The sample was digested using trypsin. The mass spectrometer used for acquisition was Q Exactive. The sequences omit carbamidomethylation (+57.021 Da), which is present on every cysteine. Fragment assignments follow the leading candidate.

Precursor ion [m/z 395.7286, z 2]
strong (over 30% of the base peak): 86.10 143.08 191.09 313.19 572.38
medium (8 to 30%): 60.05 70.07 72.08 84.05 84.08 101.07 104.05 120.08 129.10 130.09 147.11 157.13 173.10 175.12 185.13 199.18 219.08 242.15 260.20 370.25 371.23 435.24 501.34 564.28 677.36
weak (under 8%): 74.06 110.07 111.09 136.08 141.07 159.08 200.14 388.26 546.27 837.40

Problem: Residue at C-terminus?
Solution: Lysine, i.e. K.

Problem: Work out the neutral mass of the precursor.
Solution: That works out to 789.443 Da: (m/z − 1.00728) × 2.

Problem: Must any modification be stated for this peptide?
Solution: No modification to report.

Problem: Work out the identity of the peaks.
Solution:
* 147.11 = y1 +K
* 260.20 = y2 +I
* 388.26 = y3 +Q
* 501.34 = y4 +L
* 572.38 = y5 +A
* 219.08 = b2 +SM
* 129.10 = y1-H2O
* 130.09 = y1-NH3
* 370.25 = y3-H2O
* 371.23 = y3-NH3
* 60.05 = a1
* 191.09 = a2
* 157.13 = AL-CO internal
* 185.13 = AL internal
* 242.15 = LQ internal
* 313.19 = ALQ internal
* 84.05 = imm. Q-NH3
* 84.08 = imm. K-NH3
* 86.10 = imm. L/I
* 101.07 = imm. Q
* 104.05 = imm. M

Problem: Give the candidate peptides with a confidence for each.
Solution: SMALQIK, secure